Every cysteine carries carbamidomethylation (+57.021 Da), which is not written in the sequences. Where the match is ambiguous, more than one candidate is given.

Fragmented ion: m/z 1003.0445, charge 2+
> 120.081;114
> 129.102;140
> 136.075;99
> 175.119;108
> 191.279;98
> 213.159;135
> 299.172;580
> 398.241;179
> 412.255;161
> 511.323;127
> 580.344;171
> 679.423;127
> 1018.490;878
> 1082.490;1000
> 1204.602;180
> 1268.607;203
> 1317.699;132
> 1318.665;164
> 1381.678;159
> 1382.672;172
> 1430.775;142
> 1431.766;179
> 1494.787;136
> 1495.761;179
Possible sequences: {"IGQLVILSVPGEFTTM(ox)AGR": 0.90}
Calculated monoisotopic mass: 2004.0714 Da
Precursor mass error: +1.5 ppm
Explained intensity: 72%
Backbone bonds with an ion: 7 of 18
Protein match: Neutral ceramidase (A0A3Q7FD22)
Location: 515-533
Species: Solanum lycopersicum
Assigned peaks: 120.081 (imm F), 175.119 (y1), 213.159 (int. LV), 299.172 (b3), 398.241 (int. GQLV), 412.255 (b4), 511.323 (b5), 1018.490 (y10-64), 1082.490 (y10), 1204.602 (y12-64), 1268.607 (y12), 1381.678 (y13), 1382.672 (y13 13C)

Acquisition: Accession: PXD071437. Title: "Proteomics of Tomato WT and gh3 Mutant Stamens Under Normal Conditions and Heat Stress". The biological source of the sample is Solanum lycopersicum. The sample: strain: Micro-Tom; material: stamens from 10 mm floral buds. Protease used: trypsin. The peptides were measured on Q Exactive.